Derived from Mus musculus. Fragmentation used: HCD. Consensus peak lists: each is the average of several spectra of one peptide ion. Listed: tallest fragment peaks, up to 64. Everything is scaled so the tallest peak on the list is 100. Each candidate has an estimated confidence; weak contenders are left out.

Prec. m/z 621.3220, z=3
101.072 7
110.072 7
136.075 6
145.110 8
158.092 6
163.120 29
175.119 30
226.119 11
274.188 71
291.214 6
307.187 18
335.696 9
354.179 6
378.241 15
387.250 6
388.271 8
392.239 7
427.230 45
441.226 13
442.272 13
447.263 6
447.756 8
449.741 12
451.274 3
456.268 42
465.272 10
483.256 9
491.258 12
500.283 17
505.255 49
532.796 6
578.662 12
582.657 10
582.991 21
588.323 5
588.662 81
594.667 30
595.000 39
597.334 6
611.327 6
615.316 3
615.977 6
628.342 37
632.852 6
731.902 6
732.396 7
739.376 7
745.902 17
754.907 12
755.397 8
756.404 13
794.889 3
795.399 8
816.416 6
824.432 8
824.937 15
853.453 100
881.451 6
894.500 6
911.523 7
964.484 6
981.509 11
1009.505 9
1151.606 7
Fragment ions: 101.072 is imm. Q | 145.110 is intact tag | 158.092 is y1-NH3 | 175.119 is y1 | 226.119 is internal-QP | 274.188 is y2 | 307.187 is b4-H3PO4++ | 335.696 is b5-H3PO4++ | 354.179 is internal-QPQ | 392.239 is b6-H3PO4++ | 427.230 is y8++ | 441.226 is b6++ | 456.268 is b7-H3PO4++ | 483.256 is y4-NH3 | 491.258 is y9++ | 500.283 is y4 | 505.255 is b7++ | 588.662 is precursor-H3PO4+++ | 597.334 is b10-H3PO4++ | 615.316 is precursor-H2O+++ | 628.342 is y6 | 632.852 is b11-H3PO4++ | 732.396 is y14-H3PO4++ | 739.376 is y7-NH3 | 745.902 is b13-H3PO4++ | 756.404 is y7 | 794.889 is b13++ | 853.453 is y8 | 881.451 is b6 | 911.523 is b7-H3PO4 | 964.484 is y9-NH3 | 981.509 is y9 | 1009.505 is b7 | 1151.606 is y11
Candidates, best first: {"(itraq4)-RRSS(ph)GLQPQGAPEVR": "80%", "(itraq4)-RRS(ph)SGLQPQGAPEVR": "20%"}
Localization is not certain.